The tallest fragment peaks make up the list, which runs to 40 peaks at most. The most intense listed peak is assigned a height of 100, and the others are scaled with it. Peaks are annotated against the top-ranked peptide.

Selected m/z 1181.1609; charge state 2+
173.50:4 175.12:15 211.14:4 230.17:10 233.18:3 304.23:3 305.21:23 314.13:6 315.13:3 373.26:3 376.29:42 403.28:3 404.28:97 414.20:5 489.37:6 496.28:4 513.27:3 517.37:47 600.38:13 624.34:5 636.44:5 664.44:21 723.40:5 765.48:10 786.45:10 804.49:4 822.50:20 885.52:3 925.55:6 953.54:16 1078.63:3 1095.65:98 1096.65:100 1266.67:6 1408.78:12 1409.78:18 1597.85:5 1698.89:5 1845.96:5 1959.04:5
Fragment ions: y1 +R = 175.12; y3 +VV = 373.26; y5 +QV = 600.38; y7 +GE = 786.45; y8 +V = 885.52; y10 +PL = 1095.65; y13 +PTD = 1408.78; b1 +[TMTpro]-V = 404.28; b2 +I = 517.37; b3 +F = 664.44; b4 +T = 765.48; b5 +G = 822.50; b6 +M = 953.54; b9 +PTD = 1266.67; y10-NH3 = 1078.63; b5-H2O = 804.49; a1 = 376.29; a2 = 489.37; a3 = 636.44; a6 = 925.55; int(PL) = 211.14; int(PTD) = 314.13; int(GEQ) = 315.13; int(VGEQ) = 414.20; int(PLVGE) = 496.28; int(PLVGEQ) = 624.34; intact tag = 305.21; y10 isotope = 1096.65; y13 isotope = 1409.78
Call: [TMTpro]-VIFTGMPTDPLVGEQVVVR, very high
Elemental formula: C101[13C]7H178N24[15N]2O30S; Theoretical neutral mass: 2360.3098 Da; Precursor mass error: -1.1 ppm; Matched intensity: 92%; Bond coverage: 12 of 18; Order not shown by the fragments: P7-D9, P10-L11, G13-E14, Q15-V16

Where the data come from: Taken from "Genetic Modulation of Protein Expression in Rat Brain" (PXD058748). The biological source of the sample is Rattus norvegicus. Brain proteomes of two parental rat strains and 29 HXB/BXH recombinant inbred strains were profiled by TMT-based proteomics to map genetic regulation of protein expression. Runs are fractions of pooled TMT-labelled samples, so individual strains are mixed within each run. Digested with trypsin. Fragment spectra were generated by HCD and measured on Orbitrap Fusion.